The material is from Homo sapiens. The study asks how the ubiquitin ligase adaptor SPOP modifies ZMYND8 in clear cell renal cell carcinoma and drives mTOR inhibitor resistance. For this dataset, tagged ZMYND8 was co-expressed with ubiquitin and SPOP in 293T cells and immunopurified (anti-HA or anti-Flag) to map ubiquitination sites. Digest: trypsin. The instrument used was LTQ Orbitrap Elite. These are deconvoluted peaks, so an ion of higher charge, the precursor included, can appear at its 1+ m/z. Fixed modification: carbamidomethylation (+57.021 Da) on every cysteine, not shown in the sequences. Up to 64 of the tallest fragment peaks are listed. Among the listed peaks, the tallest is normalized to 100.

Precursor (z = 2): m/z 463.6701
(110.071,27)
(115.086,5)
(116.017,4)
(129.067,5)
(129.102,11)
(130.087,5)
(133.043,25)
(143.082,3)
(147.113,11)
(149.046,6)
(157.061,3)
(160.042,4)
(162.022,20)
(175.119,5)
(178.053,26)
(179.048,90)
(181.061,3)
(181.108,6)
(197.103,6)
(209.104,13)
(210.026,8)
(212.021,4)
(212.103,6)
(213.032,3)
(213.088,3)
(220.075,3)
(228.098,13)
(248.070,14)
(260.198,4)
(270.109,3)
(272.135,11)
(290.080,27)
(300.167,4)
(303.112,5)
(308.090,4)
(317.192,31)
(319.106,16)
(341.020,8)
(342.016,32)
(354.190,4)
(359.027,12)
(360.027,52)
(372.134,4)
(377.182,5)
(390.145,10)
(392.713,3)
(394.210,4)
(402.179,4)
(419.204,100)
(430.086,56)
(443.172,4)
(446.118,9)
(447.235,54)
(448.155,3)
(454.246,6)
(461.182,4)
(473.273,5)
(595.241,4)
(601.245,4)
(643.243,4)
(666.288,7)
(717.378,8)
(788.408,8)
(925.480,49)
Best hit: SCAAAGTEC (99%)
Chemical formula: C33H55N11O16S2
Calculated mass: 925.3270 Da
Error: -1.4 ppm
Explained intensity: 23%
Backbone bonds with an ion: 6 of 8
Protein: Trypsin (P00761)
Measured neutral mass: 925.326 Da
Peptide ends: one end was not made by the enzyme
Order not fixed by the main ion series: S1-C2, G6-T7
What each peak is:
  133.04 imm(C(cam))
  179.05 y1
  220.08 a2
  248.07 b2
  290.08 y2-18
  303.11 int CAA
  308.09 y2
  319.11 b3
  372.13 b4-18
  390.15 b4
  443.17 b5-18
  461.18 b5
  601.25 b7-18